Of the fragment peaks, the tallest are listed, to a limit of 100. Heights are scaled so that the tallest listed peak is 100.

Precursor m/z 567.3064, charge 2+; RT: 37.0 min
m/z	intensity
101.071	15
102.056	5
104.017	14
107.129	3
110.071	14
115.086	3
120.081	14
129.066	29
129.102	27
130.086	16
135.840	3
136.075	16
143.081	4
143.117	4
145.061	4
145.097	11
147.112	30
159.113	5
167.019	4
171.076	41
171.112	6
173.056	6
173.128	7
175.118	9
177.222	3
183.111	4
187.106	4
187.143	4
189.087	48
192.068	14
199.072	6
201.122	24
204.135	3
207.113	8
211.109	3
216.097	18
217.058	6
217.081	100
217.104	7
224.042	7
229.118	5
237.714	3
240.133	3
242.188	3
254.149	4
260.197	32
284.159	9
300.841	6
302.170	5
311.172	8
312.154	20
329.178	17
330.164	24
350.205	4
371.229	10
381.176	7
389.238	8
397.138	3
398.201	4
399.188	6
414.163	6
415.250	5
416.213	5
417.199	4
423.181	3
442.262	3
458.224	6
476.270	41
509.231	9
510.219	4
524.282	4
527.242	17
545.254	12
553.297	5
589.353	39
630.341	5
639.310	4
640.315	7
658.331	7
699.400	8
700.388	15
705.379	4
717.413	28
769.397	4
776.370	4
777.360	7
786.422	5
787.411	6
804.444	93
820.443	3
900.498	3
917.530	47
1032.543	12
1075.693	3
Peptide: TDLSQLSEIK (50%); or TDLSQLSELK (50%)
Measured neutral mass: 1132.598 Da
Marked peaks (best match):
* 147.112 = y1
* 260.197 = y2
* 389.238 = y3
* 476.270 = y4
* 589.353 = y5
* 717.413 = y6
* 804.444 = y7
* 917.530 = y8
* 1032.543 = y9
* 217.081 = b2
* 330.164 = b3
* 417.199 = b4
* 545.254 = b5
* 658.331 = b6
* 129.102 = y1-H2O
* 130.086 = y1-NH3
* 242.188 = y2-H2O
* 371.229 = y3-H2O
* 699.400 = y6-H2O
* 700.388 = y6-NH3
* 350.205 = y6-H2O++
* 787.411 = y7-NH3
* 900.498 = y8-NH3
* 199.072 = b2-H2O
* 312.154 = b3-H2O
* 399.188 = b4-H2O
* 527.242 = b5-H2O
* 189.087 = a2
* 302.170 = a3
* 630.341 = a6
* 173.128 = int(LS-CO)
* 183.111 = int(LS-H2O)
* 201.122 = int(LS)
* 216.097 = int(SQ)
* 229.118 = int(DL)
* 311.172 = int(LSQ-H2O)
* 329.178 = int(LSQ)
* 416.213 = int(SQLS)
* 442.262 = int(LSQL)
* 458.224 = int(QLSE)
* 101.071 = Imm-Q
* 102.056 = Imm-E

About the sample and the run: Digestion was done with trypsin. The instrument in this experiment was Q Exactive HF.